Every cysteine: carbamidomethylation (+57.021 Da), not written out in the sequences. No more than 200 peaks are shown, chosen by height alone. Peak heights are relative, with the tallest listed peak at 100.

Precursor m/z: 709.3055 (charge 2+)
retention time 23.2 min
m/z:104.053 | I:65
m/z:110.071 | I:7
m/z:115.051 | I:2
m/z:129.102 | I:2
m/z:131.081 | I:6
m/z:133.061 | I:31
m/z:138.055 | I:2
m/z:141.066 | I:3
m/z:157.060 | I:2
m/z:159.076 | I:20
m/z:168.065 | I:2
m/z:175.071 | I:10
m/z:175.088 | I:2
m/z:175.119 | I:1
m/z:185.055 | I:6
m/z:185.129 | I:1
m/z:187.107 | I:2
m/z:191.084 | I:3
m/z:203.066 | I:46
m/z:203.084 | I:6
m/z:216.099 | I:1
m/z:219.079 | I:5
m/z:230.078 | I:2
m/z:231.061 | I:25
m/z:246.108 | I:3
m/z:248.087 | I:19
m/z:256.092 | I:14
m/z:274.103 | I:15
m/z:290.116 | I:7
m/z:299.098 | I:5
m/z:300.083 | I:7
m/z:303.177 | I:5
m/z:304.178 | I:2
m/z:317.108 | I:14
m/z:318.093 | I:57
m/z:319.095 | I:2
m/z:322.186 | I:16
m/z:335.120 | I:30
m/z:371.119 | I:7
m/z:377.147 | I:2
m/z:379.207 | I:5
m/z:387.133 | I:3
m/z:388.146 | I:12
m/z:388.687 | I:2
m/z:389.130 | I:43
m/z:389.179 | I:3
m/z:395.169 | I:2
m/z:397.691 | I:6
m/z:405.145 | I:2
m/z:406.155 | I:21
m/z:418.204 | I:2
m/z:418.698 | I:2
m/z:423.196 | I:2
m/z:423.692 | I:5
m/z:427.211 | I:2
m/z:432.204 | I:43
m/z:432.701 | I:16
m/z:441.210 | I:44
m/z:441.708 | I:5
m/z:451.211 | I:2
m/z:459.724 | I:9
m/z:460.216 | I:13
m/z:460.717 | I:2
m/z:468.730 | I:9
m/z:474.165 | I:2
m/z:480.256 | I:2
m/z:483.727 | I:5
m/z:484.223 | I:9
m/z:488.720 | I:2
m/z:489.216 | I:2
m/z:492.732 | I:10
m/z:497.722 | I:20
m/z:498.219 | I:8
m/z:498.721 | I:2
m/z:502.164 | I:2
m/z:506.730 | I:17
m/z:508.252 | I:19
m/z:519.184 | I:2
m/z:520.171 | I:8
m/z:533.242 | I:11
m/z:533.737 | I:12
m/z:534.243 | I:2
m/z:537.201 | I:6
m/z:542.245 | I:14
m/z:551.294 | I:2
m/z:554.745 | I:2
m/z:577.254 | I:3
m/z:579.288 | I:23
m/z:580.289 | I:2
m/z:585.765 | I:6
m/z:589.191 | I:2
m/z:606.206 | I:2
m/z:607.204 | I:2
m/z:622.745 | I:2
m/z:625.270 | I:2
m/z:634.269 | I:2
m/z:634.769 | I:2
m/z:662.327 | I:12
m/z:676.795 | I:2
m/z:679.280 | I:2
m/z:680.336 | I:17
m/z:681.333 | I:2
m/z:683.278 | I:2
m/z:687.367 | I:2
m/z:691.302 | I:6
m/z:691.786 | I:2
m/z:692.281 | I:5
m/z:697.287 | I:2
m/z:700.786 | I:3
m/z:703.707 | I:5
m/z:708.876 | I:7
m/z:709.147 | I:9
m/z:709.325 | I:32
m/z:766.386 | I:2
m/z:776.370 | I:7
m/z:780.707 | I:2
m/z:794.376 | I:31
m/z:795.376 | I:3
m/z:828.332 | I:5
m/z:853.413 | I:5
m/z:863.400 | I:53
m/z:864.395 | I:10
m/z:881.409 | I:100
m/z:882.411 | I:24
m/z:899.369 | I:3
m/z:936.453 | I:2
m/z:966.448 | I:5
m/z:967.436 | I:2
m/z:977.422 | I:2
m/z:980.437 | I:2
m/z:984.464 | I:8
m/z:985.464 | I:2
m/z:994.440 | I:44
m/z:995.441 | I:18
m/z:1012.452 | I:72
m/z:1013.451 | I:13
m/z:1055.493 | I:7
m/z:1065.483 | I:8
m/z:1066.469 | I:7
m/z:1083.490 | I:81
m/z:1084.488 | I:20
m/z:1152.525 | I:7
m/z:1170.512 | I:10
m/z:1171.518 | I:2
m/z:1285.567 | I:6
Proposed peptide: ALHGEATNSMASDN, confident, 99%
Modifications: none
Precursor mass error: +1.8 ppm
Cleavages seen: 12 of 13
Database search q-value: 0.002
From protein: Double-stranded RNA-specific adenosine deaminase (ADAR, P55265)
Termini: one end was not made by the enzyme
Order taken from the database: A1-L2
What each peak is: Imm-M at 104.053; Imm-H at 110.071; y1-18 at 115.051; internal AS-28 at 131.081; y1 at 133.061; internal AS-18 at 141.066; internal AS at 159.076; internal SD-28 at 175.071; internal SD-18 at 185.055; b2 at 185.129; internal SM-28 at 191.084; internal SD at 203.066; internal MA at 203.084; internal TN at 216.099; internal SM at 219.079; y2-18 at 230.078; y2-17 at 231.061; y2 at 248.087; internal ASD-18 at 256.092; internal ASD at 274.103; internal SMA at 290.116; y3-18 at 317.108; y3-17 at 318.093; y3-17 13C at 319.095; b3 at 322.186; y3 at 335.120; internal SMAS at 377.147; b4 at 379.207; y4-18 at 388.146; b8-18^2 at 388.687; y4-17 at 389.130; b8-17^2 at 389.179; internal HGEA at 395.169; b8^2 at 397.691; internal MASD at 405.145; y4 at 406.155; b9-18^2 at 432.204; b9-18^2 13C at 432.701; b9^2 at 441.210; b9^2 13C at 441.708; a5 at 480.256; b10-18^2 at 497.722; b10-18^2 13C at 498.219; b10-18^2 13C2 at 498.721; b10^2 at 506.730; b5 at 508.252; y5-18 at 519.184; y5-17 at 520.171; b11-18^2 at 533.242; b11-17^2 at 533.737; b11-17^2 13C at 534.243; y5 at 537.201; b11^2 at 542.245; a6 at 551.294; b12-17^2 at 577.254; b6 at 579.288; b6 13C at 580.289; b12^2 at 585.765; y6-17 at 607.204; b13-18^2 at 634.269; b13-17^2 at 634.769; b7-18 at 662.327; b7 at 680.336; precursor-17^2 at 700.786; a8 at 766.386; b8-18 at 776.370; b8 at 794.376; b8 13C at 795.376; a9 at 853.413; b9-18 at 863.400; b9 at 881.409; b9 13C at 882.411; b10-18 at 994.440; b10-18 13C at 995.441; b10 at 1012.452; b10 13C at 1013.451; a11 at 1055.493; b11-18 at 1065.483; b11-17 at 1066.469; b11 at 1083.490; b11 13C at 1084.488; b12 at 1170.512; b12 13C at 1171.518

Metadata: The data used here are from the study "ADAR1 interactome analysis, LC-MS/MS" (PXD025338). The sample originates from Homo sapiens. Sample conditions: strain: HEK-293T; material: cells. The protease here was trypsin. Precursors were fragmented using HCD; instrument: Q Exactive.